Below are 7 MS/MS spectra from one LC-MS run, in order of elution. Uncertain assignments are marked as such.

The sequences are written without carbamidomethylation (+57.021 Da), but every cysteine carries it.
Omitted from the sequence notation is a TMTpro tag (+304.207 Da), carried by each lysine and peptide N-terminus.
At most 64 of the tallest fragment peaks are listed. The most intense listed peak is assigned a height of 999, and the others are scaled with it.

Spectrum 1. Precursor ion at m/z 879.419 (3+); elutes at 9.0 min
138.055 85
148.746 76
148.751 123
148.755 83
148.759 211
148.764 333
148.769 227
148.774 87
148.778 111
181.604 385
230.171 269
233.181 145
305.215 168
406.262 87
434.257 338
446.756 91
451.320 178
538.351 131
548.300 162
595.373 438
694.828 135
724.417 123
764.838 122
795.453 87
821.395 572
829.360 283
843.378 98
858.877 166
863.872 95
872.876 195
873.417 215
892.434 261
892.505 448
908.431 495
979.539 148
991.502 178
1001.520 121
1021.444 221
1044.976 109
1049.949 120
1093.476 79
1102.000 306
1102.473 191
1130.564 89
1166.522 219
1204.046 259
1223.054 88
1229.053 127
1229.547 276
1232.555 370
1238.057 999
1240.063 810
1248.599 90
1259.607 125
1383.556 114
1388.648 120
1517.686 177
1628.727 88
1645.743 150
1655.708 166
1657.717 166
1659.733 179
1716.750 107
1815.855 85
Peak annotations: 305.215 whole tag, 406.262 a1+, 434.257 b1+, 446.756 y6++, 451.320 y1+, 538.351 y2+, 548.300 b2+, 595.373 y3+, 694.828 y10++, 724.417 y4+, 795.453 y5+, 821.395 b5+, 873.417 precursor-H2O+++, 892.434 b6+, 892.505 y6+, 908.431 y14++, 979.539 y7+, 991.502 b7+, 1044.976 y17++, 1102.000 y18++, 1130.564 y8+, 1248.599 b9+, 1259.607 y9+, 1388.648 y10+, 1517.686 y11+, 1628.727 y12-NH3+, 1645.743 y12+, 1657.717 b12+, 1815.855 y14+
Rank 1: ENGTDAVQEEEESPAEGSK and a sodium ion in place of a proton (+21.982 Da), position not fixed by the fragments (fairly confident)
Source protein: Hypoxia up-regulated protein 1 (Hyou1, Q9JKR6); Residues: 595-613; Organism: Mus musculus; Precursor neutral mass: 2635.235 Da

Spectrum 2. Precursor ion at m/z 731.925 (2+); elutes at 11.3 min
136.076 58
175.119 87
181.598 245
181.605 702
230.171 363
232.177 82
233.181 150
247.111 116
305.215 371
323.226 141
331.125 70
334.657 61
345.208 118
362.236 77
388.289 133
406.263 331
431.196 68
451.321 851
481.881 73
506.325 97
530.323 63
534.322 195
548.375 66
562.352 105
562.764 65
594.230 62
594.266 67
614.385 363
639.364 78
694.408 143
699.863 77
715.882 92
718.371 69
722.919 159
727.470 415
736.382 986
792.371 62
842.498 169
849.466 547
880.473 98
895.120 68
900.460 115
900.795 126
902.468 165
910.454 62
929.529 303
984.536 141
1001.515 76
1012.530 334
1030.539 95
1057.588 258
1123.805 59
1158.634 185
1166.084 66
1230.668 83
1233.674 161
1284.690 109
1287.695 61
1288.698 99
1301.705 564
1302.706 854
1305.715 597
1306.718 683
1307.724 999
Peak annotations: 136.076 immonium Y, 305.215 whole tag, 331.125 internal-QSD, 406.263 b1+, 451.321 y1+, 506.325 a2+, 534.322 b2+, 614.385 y2+, 718.371 b4-H2O+, 722.919 precursor-H2O++, 727.470 y3+, 736.382 b4+, 842.498 y4+, 849.466 b5+, 929.529 y5+, 984.536 a6+, 1012.530 b6+, 1057.588 y6+
Rank 1: TQSDLYK (confident)
Source protein: Tumor protein D54 (Tpd52l2, Q9CYZ2); Residues: 121-127; Organism: Mus musculus; Precursor neutral mass: 1461.835 Da; Stretches of unproven order: none

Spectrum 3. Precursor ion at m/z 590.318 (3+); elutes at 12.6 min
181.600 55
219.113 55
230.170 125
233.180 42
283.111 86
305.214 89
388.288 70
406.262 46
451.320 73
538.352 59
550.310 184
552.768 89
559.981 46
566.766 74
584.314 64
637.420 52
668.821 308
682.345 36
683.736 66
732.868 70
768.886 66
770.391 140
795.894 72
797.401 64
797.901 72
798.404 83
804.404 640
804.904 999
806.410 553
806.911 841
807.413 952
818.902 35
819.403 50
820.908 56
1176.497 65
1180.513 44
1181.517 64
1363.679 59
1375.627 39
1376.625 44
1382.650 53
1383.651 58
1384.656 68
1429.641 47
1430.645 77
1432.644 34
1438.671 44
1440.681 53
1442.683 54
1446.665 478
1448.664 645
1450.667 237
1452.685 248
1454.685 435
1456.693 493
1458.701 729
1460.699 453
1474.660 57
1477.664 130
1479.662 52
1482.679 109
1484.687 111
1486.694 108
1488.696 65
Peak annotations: none made
Rank 1: no reliable match
Precursor neutral mass: 1767.932 Da

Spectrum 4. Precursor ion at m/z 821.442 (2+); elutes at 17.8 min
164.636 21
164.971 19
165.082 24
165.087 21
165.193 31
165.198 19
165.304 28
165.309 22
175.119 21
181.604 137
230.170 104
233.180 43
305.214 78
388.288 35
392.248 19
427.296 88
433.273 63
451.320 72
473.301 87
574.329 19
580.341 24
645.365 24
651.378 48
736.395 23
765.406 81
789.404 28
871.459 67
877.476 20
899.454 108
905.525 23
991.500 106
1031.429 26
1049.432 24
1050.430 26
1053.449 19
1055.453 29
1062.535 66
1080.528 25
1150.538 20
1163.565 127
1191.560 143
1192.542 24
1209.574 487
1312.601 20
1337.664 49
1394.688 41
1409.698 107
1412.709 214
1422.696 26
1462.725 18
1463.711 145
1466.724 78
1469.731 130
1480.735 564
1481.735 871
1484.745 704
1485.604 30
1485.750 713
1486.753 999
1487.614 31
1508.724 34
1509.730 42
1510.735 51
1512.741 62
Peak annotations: 305.214 whole tag, 433.273 b1+, 451.320 y1+, 580.341 b2+, 651.378 b3+, 871.459 a5+, 899.454 b5+, 991.500 y5+, 1163.565 a7+, 1191.560 b7+
Rank 1: QFAPEYEK and a sodium ion in place of a proton (+21.982 Da), position not fixed by the fragments (tentative)
Precursor neutral mass: 1640.869 Da

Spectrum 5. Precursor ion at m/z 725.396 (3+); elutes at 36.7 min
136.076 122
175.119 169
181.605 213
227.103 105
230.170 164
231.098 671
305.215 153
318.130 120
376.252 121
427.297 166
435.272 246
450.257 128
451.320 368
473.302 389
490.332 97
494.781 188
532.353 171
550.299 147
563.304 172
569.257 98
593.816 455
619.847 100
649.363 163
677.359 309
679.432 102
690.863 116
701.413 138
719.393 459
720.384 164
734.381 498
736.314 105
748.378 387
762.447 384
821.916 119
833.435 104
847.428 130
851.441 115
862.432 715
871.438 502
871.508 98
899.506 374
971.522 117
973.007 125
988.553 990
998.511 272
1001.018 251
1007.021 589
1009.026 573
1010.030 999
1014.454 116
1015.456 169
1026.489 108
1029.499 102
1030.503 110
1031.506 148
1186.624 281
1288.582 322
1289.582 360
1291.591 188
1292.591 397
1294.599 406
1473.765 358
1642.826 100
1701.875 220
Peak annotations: none made
Rank 1: no reliable match
Precursor neutral mass: 2173.166 Da

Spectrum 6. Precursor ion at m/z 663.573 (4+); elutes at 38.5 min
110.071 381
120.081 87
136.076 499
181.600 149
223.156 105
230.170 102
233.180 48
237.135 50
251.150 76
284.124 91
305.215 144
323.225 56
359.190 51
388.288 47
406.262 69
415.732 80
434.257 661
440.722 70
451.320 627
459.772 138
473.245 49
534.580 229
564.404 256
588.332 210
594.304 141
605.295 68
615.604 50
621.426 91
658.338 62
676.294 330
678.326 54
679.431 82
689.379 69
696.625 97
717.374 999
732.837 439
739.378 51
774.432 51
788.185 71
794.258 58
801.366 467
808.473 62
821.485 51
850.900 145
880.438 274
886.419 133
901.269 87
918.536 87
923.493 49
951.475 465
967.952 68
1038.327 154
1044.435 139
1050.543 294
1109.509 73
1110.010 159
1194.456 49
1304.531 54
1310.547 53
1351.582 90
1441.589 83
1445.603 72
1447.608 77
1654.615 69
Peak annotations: 110.071 immonium H, 136.076 immonium Y, 223.156 internal-HI-CO, 237.135 internal-VH, 251.150 internal-HI, 284.124 internal-PGE, 305.215 whole tag, 406.262 a1+, 434.257 b1+, 451.320 y1+, 534.580 y10+++, 564.404 y2+, 588.332 b3+, 594.304 b8++, 676.294 y8++, 679.431 y3+, 689.379 a4+, 717.374 b4+, 732.837 y9++, 801.366 y10++, 808.473 y4+, 850.900 y11++, 880.438 b5+, 886.419 y12++, 923.493 y5+, 951.475 b6+, 967.952 y13++, 1044.435 b15++, 1050.543 b7+, 1109.509 y16++, 1110.010 y16++ M+1, 1351.582 y8+
Rank 1: EPGEYAVHIMCDDEDIK + a sodium ion in place of a proton (+21.982 Da) (site open) (fairly confident)
Source protein: Filamin-B (Flnb, Q80X90); Residues: 612-628; Organism: Mus musculus; Precursor neutral mass: 2650.263 Da

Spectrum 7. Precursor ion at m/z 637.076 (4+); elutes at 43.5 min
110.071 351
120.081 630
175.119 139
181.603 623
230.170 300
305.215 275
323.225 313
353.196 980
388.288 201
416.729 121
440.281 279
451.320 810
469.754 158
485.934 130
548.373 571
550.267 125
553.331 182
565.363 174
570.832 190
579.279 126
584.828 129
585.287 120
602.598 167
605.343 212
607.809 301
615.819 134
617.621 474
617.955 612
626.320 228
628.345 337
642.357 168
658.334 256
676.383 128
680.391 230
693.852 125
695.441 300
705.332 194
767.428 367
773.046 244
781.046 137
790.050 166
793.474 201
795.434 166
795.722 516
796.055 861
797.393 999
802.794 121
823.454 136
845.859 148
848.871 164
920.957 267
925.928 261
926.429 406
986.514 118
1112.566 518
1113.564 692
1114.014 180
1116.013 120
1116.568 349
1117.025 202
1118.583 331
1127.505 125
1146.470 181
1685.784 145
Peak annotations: 120.081 immonium F, 305.215 whole tag, 353.196 b3++, 416.729 y4++, 451.320 y1+, 548.373 y2+, 607.809 b8++, 615.819 y8++, 658.334 b9++, 693.852 b10++, 695.441 y3+, 920.957 y14++, 925.928 b14++, 926.429 b14++ M+1
Rank 1: REDGGFTFTATPEDFPK plus a sodium ion in place of a proton (+21.982 Da), site not determined (fairly confident)
Source protein: Transducin beta-like protein 2 (Tbl2, Q9R099); Residues: 165-181; Organism: Mus musculus; Precursor neutral mass: 2544.275 Da

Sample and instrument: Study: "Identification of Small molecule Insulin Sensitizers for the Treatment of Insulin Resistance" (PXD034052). Taxon: Mus musculus. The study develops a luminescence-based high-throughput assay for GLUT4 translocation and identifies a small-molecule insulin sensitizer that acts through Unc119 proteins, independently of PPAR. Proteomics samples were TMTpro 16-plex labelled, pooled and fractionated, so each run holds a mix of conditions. Conditions of this sample: multiplex: pooled TMTpro-16plex channels of mixed experimental conditions. Peptides were generated by digestion with trypsin. Acquisition details: instrument Orbitrap Eclipse, fragmentation HCD.